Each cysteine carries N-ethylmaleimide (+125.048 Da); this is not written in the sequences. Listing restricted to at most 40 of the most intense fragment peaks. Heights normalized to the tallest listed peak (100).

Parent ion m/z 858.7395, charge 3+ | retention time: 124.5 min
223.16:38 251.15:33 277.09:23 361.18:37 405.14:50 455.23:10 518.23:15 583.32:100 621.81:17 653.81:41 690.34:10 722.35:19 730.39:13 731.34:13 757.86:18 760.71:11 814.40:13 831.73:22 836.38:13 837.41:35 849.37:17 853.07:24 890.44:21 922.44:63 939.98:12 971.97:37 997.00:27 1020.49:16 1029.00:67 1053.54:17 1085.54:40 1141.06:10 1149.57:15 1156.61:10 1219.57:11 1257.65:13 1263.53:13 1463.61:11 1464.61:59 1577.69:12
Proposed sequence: M[Oxidation]EQLNVESLAHPGIM[Oxidation]RPYDGER
Confidence: 90%
Next best: n/a
Chemical formula: C108H172N32O37S2; Calculated mass: 2573.2003 Da; Share of listed intensity explained: 62%; From protein: Rhea, isoform B (rhea, Q9VSL8); Position in protein: 448-469; Species: Drosophila melanogaster; Precursor neutral mass: 2573.197 Da
Annotated peaks: 277.09 b2; 361.18 y3; 405.14 b3; 518.23 b4; 621.81 y11-CH4SO 2+; 653.81 y11 2+; 690.34 y12-CH4SO 2+; 722.35 y12 2+; 731.34 b6; 757.86 y13 2+; 814.40 y14 2+; 837.41 precursor-CH4SO 3+; 853.07 precursor-NH3 3+; 890.44 y16-CH4SO 2+; 922.44 y16 2+; 939.98 y17-CH4SO 2+; 971.97 y17 2+; 997.00 y18-CH4SO 2+; 1020.49 y18-NH3 2+; 1029.00 y18 2+; 1053.54 y19-CH4SO 2+; 1085.54 y19 2+; 1141.06 y20-NH3 2+; 1149.57 y20 2+

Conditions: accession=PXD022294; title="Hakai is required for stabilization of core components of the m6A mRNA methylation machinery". The sample was prepared from Drosophila melanogaster. Experimental condition: strain: S2R+; material: cells; genotype: control knockdown (lacZ dsRNA). Protein digestion was performed with trypsin. Fragmentation: HCD; instrument: Q Exactive Plus.